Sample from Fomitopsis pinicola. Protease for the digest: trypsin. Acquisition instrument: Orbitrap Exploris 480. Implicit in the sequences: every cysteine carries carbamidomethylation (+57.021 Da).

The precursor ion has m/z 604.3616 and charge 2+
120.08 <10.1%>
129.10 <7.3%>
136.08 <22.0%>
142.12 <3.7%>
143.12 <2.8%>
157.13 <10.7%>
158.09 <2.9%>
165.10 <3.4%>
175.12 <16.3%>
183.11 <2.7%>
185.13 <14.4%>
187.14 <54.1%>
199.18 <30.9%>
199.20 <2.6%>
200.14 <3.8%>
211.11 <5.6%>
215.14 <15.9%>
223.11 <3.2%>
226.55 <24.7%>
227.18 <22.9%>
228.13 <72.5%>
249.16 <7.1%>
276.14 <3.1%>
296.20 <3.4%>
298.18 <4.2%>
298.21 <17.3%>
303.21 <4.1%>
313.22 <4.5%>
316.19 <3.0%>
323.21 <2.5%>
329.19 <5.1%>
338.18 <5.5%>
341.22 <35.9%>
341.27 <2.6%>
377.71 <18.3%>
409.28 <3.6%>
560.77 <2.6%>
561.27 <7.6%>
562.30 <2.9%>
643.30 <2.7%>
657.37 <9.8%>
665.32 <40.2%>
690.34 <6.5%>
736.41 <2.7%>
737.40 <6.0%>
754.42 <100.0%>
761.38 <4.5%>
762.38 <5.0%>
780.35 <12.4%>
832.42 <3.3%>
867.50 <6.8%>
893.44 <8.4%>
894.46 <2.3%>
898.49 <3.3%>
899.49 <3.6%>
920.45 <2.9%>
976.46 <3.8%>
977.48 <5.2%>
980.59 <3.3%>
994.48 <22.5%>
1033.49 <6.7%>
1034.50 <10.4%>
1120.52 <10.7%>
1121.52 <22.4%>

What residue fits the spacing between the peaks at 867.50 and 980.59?
Gap of 113.09 observed, consistent with residue mass 113.08 for leucine or isoleucine (L/I).

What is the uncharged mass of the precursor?
A neutral mass of 1206.709 Da follows from (m/z − 1.00728) × 2.

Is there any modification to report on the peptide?
No modification to report.

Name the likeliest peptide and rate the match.
LNLIPPGQTVR
Estimated confidence: secure
Runners-up: none close

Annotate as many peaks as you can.
y1-NH3	158.09
y1	175.12
a2	200.14
b2-NH3	211.11
b2	228.13
a3	313.22
b3-H2O	323.21
y6^2+	329.19
b3	341.22
y7^2+	377.71
y6	657.37
y7-H2O	736.41
y7-NH3	737.40
y7	754.42
y8	867.50
y9	980.59
Likely co-fragmented peptide: ILAILYSGGSAAEEEKR (3+), giving b2 227.18, b3 298.21, y2 303.21, y5 690.34, y6 761.38, y7 832.42, y10 1033.49, y11 1120.52